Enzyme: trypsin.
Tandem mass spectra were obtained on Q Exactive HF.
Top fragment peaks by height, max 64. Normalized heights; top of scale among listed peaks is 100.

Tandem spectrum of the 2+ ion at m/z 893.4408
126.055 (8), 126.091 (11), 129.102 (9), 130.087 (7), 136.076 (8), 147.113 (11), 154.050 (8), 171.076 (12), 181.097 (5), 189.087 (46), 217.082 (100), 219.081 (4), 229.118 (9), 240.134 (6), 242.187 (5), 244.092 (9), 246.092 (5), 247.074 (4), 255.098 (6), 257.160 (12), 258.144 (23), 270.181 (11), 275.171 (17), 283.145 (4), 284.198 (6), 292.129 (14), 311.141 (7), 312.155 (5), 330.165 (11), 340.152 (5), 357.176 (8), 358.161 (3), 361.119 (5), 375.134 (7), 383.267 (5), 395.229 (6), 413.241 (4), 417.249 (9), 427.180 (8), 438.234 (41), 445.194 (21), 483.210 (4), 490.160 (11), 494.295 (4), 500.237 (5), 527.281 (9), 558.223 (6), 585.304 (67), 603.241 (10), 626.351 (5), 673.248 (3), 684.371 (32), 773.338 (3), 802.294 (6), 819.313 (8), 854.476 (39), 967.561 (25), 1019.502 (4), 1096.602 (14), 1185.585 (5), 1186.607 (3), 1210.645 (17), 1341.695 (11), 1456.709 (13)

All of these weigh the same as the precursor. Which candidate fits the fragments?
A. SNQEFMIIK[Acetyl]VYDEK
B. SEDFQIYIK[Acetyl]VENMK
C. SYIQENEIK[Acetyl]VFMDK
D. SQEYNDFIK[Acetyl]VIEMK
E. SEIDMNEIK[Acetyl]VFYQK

Choice E, SEIDMNEIK[Acetyl]VFYQK. For the b and y ions, the match counts are 1 for A, 2 for B, 1 for C, 1 for D and 15 for E.

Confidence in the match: 99%
Peak identities:
y1	147.11
y2	275.17
y3	438.23
y4	585.30
y5	684.37
y6	854.48
y7	967.56
y8	1096.60
y9	1210.65
y10	1341.70
y11	1456.71
b2	217.08
b3	330.17
b4	445.19
b7	819.31
y1-H2O	129.10
y1-NH3	130.09
y2-H2O	257.16
y2-NH3	258.14
b3-H2O	312.16
b4-H2O	427.18
b5-H2O	558.22
b6-NH3	673.25
b7-NH3	802.29
a2	189.09
DM-CO internal	219.08
ID internal	229.12
K[Acetyl]V-CO internal	242.19
NE internal	244.09
MN internal	246.09
DM internal	247.07
K[Acetyl]V internal	270.18
FY-CO internal	283.15
IK[Acetyl] internal	284.20
YQ internal	292.13
FY internal	311.14
EID-H2O internal	340.15
NEI internal	357.18
EID internal	358.16
DMN internal	361.12
MNE internal	375.13
IK[Acetyl]V internal	383.27
EIK[Acetyl]-H2O internal	395.23
EIK[Acetyl] internal	413.24
K[Acetyl]VF internal	417.25
DMNE internal	490.16
NEIK[Acetyl] internal	527.28
imm K(ac)-NH3	126.09
imm Y	136.08